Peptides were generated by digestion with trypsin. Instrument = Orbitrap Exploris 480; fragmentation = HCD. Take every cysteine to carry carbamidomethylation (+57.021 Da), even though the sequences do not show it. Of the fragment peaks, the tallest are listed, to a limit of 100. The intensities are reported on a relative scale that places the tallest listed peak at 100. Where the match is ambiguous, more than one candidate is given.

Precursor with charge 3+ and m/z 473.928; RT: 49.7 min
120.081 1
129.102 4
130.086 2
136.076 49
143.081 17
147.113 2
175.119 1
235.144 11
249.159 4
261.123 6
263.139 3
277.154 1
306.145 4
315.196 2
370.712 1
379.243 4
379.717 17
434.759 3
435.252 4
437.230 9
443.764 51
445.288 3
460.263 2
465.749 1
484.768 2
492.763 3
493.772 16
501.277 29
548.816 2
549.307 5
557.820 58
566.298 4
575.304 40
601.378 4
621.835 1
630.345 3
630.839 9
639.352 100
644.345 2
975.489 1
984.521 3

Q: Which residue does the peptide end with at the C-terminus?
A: Lysine (K).

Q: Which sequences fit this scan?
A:
1. (+43.01)-VYLDERGVAARK (0.85)

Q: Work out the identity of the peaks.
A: [(147.113, "y1"), (445.288, "y4"), (601.378, "y6"), (379.243, "y7++"), (443.764, "y8++"), (501.277, "y9++"), (557.820, "y10++"), (639.352, "y11++"), (143.081, "b1"), (306.145, "b2"), (975.489, "b8"), (129.102, "y1-H2O"), (130.086, "y1-NH3"), (434.759, "y8-H2O++"), (435.252, "y8-NH3++"), (984.521, "y9-NH3"), (492.763, "y9-NH3++"), (548.816, "y10-H2O++"), (549.307, "y10-NH3++"), (630.345, "y11-H2O++"), (630.839, "y11-NH3++"), (249.159, "internal-YL-CO"), (277.154, "internal-YL"), (136.076, "imm(Y)")]